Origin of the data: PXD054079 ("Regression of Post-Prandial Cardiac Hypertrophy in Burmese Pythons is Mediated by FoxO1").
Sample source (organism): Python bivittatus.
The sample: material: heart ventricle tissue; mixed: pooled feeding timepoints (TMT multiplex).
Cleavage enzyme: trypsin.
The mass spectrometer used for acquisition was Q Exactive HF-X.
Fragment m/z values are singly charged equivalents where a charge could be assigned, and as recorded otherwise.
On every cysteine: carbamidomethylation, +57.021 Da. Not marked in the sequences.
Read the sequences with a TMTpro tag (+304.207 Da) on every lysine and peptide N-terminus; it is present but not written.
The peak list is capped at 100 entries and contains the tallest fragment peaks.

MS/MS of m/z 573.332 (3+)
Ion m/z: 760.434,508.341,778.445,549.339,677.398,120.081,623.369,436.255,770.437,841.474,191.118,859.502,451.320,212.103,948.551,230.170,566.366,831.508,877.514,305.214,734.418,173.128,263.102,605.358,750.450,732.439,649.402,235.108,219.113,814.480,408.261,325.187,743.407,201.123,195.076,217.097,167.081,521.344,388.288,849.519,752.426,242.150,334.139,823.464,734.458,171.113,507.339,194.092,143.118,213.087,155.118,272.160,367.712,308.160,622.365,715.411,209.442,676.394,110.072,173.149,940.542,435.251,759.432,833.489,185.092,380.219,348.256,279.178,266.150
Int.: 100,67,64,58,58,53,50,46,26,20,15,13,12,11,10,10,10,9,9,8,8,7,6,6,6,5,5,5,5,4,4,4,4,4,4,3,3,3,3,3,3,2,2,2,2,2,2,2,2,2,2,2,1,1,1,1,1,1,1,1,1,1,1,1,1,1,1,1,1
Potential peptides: {"MLQTVAFDGK": "very high, 99%"}
Mods: only the fixed ones
Formula: C65[13C]14H130N14[15N]4O21S
Calculated monoisotopic mass: 1716.9730 Da
Bond coverage: 9 of 9
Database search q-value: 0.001
Organism: Python bivittatus
Observed mass: 1716.974 Da
Residues whose order the peaks leave open: none
Peak assignments: 451.320 [y1]; 508.341 [y2]; 623.369 [y3]; 770.437 [y4]; 841.474 [y5]; 940.542 [y6]; 436.255 [b1]; 549.339 [b2]; 677.398 [b3]; 778.445 [b4]; 877.514 [b5]; 948.551 [b6]; 605.358 [y3-H2O]; 752.426 [y4-H2O]; 823.464 [y5-H2O]; 760.434 [b4-H2O]; 859.502 [b5-H2O]; 408.261 [a1]; 521.344 [a2]; 649.402 [a3]; 750.450 [a4]; 849.519 [a5]; 143.118 [VA-CO internal]; 171.113 [VA internal]; 173.128 [TV-CO internal]; 191.118 [AF-CO internal]; 201.123 [TV internal]; 219.113 [AF internal]; 235.108 [FD-CO internal]; 242.150 [LQ internal]; 263.102 [FD internal]; 272.160 [TVA internal]; 334.139 [AFD internal]; 120.081 [imm F]; 305.214 [whole tag]